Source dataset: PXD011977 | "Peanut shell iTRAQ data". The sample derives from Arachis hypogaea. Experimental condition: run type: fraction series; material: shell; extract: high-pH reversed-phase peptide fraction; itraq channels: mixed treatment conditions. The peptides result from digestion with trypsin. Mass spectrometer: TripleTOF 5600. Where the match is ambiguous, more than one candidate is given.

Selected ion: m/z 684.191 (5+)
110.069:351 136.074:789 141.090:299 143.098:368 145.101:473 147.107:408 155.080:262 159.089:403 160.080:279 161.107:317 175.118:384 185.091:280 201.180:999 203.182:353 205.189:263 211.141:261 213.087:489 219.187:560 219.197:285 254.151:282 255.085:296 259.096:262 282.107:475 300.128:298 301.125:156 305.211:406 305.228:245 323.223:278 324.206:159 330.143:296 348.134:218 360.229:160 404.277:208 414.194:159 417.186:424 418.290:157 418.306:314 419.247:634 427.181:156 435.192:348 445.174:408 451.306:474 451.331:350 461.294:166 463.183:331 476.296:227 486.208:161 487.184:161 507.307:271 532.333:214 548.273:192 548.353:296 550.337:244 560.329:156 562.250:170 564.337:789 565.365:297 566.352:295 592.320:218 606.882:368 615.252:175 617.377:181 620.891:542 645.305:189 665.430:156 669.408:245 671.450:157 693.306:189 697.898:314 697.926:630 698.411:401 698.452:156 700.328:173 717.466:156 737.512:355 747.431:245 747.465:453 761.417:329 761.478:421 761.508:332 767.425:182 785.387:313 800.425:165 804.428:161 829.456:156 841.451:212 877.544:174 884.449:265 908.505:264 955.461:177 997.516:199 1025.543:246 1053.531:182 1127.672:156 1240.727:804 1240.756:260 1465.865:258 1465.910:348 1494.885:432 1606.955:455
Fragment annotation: y2 565.365, y4 761.478, b1 737.512, b3++ 507.307, b4 1127.672, b4++ 564.337, b5 1240.756, b5++ 620.891, b6++ 669.408, b7++ 697.926, b8++ 747.465, b9 1606.955, b10++ 877.544, y3-NH3++ 324.206, imm(Y) 136.074
Match: (itraq8)-K(itraq8)FENLPGVIFVLPDSYIDPVNK(itraq8)
Confidence in the match: confident
Modified residues: an iTRAQ 8-plex tag on the N-terminus, an iTRAQ 8-plex tag on K1 and an iTRAQ 8-plex tag on K22 | Matched intensity: 19% | Bond coverage: 11 of 21 | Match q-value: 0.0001 | Protein: MORF/ORRM1/DAG-like MORF domain-containing protein (Ahy_A04g021409, A0A445DK94) | Species: Arachis hypogaea | Precursor neutral mass: 3415.919 Da